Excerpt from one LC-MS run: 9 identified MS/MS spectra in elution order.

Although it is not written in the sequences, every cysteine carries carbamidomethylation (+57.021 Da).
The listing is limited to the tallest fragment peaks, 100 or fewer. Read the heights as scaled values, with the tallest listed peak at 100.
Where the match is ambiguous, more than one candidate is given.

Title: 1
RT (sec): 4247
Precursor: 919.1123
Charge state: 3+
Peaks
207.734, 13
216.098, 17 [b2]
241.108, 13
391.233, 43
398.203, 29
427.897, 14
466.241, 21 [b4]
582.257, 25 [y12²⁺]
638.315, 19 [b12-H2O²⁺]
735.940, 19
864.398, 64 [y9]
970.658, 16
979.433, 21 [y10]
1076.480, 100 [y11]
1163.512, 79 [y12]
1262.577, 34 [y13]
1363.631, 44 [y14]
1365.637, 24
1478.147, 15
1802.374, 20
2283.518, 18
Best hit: TNHIGHTGFLNTVTVSPDGSLCASGGR - 90%
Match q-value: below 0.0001 | Order not fixed by the main ion series: T1-N2, H3-I4, G5-V13, G19-R27

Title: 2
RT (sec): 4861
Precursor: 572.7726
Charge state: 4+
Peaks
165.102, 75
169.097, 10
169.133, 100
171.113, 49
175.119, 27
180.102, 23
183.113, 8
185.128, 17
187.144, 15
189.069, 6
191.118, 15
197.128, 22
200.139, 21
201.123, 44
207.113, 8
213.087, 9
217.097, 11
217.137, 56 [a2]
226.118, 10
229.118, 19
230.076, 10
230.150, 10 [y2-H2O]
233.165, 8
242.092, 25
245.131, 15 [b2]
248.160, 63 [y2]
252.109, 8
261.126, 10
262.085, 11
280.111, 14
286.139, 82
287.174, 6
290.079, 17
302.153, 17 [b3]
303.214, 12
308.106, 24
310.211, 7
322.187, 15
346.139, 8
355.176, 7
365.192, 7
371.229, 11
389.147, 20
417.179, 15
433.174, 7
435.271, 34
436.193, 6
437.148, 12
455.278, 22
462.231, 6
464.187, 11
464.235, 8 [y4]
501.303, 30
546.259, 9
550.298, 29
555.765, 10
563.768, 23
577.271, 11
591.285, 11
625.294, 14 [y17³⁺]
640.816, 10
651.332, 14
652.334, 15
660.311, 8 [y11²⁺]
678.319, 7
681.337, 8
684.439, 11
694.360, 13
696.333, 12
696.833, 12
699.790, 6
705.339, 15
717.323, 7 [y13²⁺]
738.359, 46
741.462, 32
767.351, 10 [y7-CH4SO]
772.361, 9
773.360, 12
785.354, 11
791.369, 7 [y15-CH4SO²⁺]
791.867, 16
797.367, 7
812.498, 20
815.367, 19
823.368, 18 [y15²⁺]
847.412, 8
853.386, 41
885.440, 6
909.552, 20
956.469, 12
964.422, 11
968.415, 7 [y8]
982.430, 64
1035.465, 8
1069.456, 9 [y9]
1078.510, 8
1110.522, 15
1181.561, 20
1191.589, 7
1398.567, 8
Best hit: IMGLDLPDGGHLTHGYM[Oxidation]TDTK - 85%; IMGLDLPDGGHLTH[Oxidation]GYMTDTK - 5%
The peaks do not settle the modification site.
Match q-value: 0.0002 | Taxon: Dicentrarchus labrax | Order not fixed by the main ion series: I1-M2, D5-L6, P7-D8, H11-L12, H14-M17, T18-D19, T20-K21

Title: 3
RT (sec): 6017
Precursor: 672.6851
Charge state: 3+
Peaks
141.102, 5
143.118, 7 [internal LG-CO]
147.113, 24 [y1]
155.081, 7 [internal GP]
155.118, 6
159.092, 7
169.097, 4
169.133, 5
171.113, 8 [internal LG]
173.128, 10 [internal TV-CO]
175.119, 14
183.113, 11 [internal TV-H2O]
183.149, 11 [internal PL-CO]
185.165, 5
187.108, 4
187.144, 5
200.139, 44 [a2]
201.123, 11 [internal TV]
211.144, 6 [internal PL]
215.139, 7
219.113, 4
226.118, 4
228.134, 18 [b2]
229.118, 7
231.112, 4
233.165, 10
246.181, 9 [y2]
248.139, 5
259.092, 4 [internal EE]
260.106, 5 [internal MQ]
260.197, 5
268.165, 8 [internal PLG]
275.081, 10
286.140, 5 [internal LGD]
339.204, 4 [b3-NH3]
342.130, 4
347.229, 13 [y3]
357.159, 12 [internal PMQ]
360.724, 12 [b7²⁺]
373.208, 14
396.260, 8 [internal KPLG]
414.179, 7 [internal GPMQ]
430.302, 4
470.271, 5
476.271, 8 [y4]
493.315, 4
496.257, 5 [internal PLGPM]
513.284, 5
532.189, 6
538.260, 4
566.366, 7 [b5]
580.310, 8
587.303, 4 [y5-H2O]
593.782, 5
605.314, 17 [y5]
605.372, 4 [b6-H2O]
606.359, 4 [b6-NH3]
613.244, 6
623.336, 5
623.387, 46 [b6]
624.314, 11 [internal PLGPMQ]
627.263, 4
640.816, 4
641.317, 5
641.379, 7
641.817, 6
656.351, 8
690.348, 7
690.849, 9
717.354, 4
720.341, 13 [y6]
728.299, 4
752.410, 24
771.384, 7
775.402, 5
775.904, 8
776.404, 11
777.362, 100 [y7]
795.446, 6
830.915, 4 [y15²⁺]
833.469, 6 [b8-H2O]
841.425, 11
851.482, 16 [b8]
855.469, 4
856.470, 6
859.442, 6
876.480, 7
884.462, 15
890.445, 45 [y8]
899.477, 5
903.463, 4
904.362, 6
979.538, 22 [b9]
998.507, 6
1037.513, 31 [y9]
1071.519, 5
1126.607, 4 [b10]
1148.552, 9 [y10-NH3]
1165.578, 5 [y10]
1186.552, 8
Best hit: NLKPLGPMQFLGDEETVK - 99%
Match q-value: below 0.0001 | Taxon: Dicentrarchus labrax | Order not fixed by the main ion series: N1-L2, P4-L5

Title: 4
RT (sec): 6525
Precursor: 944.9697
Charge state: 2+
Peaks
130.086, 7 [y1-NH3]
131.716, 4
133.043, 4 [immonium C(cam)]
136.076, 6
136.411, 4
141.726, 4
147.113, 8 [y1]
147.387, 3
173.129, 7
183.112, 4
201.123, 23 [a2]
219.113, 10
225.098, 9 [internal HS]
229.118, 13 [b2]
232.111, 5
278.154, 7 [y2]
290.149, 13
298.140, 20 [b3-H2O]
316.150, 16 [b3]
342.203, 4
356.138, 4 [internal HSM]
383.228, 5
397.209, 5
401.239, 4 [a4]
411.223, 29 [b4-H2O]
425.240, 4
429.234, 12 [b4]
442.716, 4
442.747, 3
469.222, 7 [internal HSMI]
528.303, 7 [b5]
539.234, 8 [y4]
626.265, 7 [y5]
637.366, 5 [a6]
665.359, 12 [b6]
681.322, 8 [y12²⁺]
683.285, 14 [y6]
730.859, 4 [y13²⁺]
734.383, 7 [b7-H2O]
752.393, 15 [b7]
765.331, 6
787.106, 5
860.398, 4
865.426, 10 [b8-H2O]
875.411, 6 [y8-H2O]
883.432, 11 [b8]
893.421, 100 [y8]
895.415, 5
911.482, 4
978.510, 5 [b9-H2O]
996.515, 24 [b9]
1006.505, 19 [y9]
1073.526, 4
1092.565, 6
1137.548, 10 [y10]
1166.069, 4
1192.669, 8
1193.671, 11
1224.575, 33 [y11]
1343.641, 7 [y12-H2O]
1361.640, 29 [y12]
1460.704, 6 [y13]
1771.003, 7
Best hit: DISLVHSMIPLGSCTMK - 99%
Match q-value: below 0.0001 | Taxon: Dicentrarchus labrax | Order not fixed by the main ion series: D1-I2, P10-L11, C14-T15

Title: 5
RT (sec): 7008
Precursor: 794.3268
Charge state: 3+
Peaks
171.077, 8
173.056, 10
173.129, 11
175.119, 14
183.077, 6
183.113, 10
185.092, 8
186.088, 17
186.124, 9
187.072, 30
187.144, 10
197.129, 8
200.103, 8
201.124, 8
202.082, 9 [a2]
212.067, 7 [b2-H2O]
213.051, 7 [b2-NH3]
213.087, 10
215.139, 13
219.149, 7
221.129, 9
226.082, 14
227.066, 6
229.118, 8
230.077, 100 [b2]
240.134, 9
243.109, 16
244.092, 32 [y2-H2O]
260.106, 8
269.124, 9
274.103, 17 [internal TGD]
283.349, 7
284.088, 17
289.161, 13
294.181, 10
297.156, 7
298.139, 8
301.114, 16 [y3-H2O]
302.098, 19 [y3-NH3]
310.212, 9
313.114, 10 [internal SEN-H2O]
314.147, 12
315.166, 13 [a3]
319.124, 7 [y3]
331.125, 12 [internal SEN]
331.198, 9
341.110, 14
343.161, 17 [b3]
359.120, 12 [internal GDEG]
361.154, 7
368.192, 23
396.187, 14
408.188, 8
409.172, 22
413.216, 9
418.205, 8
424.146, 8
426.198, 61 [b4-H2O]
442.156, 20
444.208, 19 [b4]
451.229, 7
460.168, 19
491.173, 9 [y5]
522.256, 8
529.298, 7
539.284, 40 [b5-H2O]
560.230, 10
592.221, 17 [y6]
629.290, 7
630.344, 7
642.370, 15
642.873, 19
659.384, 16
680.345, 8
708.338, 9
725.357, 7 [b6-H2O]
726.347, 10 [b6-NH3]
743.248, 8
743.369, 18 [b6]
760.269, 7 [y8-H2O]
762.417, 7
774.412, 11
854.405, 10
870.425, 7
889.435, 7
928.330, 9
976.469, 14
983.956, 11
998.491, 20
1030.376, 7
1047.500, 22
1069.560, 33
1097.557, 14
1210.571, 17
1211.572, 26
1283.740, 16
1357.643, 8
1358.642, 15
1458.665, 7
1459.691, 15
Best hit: DNLTLWTSENQGDEGETGDGEN - 90%
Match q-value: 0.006 | Taxon: Dicentrarchus labrax | Order not fixed by the main ion series: D1-N2, L5-W6, T7-E16, G18-D19, G20-N22
Looks chimeric with: AGANVMQTFTFYASDDKLENR (3+), giving 175.119 (y1), 200.103 (b3), 289.161 (y2), 314.147 (b4), 413.216 (b5), 418.205 (y3), 659.384 (y5), 774.412 (y6), 889.435 (y7), 976.469 (y8), 1047.500 (y9), 1210.571 (y10), 1357.643 (y11)

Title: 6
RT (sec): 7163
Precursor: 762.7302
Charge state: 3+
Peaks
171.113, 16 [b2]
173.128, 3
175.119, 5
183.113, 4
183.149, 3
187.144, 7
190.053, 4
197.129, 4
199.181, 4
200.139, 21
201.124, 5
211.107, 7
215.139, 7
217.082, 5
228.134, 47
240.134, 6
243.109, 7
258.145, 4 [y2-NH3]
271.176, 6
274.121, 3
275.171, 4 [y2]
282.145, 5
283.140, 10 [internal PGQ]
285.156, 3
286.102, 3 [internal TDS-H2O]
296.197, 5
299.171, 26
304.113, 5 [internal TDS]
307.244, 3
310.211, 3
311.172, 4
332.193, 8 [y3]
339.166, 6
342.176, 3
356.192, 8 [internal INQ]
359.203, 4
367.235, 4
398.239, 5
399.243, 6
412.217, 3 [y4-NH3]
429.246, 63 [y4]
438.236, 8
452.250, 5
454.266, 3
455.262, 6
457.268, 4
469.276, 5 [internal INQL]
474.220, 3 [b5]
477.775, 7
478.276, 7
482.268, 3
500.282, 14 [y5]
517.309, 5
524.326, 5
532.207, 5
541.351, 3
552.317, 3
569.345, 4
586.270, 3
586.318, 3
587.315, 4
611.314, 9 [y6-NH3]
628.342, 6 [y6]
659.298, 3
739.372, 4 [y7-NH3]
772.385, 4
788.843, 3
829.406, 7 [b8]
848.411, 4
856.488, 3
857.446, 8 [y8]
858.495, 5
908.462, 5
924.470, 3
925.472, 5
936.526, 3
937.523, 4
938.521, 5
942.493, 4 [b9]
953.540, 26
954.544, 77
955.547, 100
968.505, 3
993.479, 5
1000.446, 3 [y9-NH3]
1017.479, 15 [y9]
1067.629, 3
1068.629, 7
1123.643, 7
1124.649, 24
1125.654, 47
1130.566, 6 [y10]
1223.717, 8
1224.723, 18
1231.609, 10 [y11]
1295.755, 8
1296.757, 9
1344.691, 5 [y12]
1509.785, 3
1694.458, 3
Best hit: AVTDSINQLITLCTQQAPGQK - 99%
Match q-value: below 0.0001 | Taxon: Dicentrarchus labrax | Order not fixed by the main ion series: A1-V2, T3-S5, I6-Q8, T14-Q15, Q20-K21

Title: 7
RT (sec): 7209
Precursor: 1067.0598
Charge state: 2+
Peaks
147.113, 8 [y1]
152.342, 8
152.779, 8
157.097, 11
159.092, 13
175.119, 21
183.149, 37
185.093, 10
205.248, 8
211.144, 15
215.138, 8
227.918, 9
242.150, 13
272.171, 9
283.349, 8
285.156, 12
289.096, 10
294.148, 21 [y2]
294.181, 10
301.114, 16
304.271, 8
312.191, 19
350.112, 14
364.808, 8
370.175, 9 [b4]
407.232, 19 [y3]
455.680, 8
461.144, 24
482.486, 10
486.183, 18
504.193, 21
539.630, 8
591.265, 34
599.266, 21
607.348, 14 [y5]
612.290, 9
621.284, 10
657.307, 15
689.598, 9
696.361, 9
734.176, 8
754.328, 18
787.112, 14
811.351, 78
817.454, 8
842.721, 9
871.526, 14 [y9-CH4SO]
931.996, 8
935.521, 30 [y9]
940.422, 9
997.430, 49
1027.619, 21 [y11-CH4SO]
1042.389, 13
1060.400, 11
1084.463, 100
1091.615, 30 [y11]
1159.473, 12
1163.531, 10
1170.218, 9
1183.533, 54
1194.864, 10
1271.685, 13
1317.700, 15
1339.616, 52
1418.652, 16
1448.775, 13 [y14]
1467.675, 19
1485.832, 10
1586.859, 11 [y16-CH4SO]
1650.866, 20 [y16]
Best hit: SGQPITTEDLGVSGALTVLM[Oxidation]K - 90%
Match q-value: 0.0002 | Order not fixed by the main ion series: S1-P4, E8-L10, G11-V12, S13-L16, T17-V18

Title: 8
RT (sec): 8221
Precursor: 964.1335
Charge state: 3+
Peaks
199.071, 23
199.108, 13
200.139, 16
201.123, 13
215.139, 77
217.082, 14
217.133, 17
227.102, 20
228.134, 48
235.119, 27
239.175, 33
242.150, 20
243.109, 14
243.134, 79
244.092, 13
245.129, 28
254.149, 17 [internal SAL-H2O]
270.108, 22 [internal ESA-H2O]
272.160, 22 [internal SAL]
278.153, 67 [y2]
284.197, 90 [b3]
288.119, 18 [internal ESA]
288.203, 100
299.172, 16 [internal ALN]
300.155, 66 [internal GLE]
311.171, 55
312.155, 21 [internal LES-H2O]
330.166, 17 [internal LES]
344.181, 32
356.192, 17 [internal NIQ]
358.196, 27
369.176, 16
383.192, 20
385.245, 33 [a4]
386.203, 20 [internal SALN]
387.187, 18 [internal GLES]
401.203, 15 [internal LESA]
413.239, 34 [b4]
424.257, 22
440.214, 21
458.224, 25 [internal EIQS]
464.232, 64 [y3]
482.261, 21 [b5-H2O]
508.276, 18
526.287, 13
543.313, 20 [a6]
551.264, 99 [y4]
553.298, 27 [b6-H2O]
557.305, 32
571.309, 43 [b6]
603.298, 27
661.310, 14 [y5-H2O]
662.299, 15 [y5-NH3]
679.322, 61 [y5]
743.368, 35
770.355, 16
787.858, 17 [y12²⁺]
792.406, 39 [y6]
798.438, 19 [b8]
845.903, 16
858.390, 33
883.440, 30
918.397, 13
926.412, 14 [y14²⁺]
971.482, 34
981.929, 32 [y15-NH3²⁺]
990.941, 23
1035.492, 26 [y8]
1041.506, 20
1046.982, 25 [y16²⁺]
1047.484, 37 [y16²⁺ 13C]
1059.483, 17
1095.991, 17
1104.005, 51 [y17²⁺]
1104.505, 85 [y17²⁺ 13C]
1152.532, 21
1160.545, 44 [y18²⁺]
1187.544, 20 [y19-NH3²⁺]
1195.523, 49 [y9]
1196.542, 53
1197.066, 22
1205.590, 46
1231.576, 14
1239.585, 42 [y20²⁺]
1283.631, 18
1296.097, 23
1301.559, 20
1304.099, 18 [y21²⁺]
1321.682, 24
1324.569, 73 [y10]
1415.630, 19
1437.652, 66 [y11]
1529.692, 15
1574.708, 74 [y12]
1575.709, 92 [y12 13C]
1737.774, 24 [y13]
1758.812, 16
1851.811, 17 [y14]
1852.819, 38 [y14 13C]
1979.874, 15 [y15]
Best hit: LGLESALNIQNYHLECNEIQSWMK - 99%
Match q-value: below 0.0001 | Taxon: Dicentrarchus labrax | Order not fixed by the main ion series: L1-L3, S5-A6, N17-E18, M23-K24
Looks chimeric with: TLEVEIEQGVRDEMEYPFIGEGEPHIDGEPGDLR (4+), giving 215.139 (b2), 288.203 (y2), 344.181 (b3), 557.305 (y5), 743.368 (y7), 858.390 (y8), 971.482 (y9), 1205.590 (y11), 1758.812 (b15)

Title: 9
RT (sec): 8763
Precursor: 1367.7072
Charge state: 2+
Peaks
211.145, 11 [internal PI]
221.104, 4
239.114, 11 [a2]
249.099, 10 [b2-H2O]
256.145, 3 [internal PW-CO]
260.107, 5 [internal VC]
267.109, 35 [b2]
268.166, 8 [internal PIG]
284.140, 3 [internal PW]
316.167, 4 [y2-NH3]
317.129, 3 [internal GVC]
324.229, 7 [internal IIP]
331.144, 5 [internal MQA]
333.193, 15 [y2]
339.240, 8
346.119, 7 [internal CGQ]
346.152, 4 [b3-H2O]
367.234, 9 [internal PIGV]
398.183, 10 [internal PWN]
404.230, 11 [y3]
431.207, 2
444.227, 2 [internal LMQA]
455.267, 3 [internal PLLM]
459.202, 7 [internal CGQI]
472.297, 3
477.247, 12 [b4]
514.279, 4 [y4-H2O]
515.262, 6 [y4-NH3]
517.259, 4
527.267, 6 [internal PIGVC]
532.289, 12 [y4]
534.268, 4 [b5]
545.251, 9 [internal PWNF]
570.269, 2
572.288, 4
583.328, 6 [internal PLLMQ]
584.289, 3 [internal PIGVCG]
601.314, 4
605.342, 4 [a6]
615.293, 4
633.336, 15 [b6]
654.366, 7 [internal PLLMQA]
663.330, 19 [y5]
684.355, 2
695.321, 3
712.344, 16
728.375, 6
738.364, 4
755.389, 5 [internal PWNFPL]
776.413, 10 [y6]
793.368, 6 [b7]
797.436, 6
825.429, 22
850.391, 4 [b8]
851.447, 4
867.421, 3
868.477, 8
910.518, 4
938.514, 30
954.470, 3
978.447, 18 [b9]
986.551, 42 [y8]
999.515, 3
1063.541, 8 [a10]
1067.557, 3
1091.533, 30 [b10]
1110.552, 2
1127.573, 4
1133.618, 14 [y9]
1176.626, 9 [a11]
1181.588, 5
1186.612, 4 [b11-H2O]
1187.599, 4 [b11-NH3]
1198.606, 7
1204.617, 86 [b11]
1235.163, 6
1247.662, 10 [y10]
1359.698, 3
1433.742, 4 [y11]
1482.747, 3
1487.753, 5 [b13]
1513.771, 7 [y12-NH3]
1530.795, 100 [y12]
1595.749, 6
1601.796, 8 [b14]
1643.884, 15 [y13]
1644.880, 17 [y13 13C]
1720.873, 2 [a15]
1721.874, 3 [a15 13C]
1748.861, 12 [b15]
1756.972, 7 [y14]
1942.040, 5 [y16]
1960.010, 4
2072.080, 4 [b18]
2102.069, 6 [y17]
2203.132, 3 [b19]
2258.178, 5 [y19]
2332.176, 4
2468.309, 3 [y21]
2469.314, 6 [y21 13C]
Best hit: HEPIGVCGQIIPWNFPLLMQAWK - 99%
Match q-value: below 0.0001 | Taxon: Dicentrarchus labrax | Order not fixed by the main ion series: H1-E2, P3-I4, P16-L17, W22-K23

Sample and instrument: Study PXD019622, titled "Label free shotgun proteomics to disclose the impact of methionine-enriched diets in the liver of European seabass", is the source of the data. Organism: Dicentrarchus labrax. Sample details: material: liver; time: 85 days of feeding. Peptides were produced with trypsin as the protease. MS used: Q Exactive.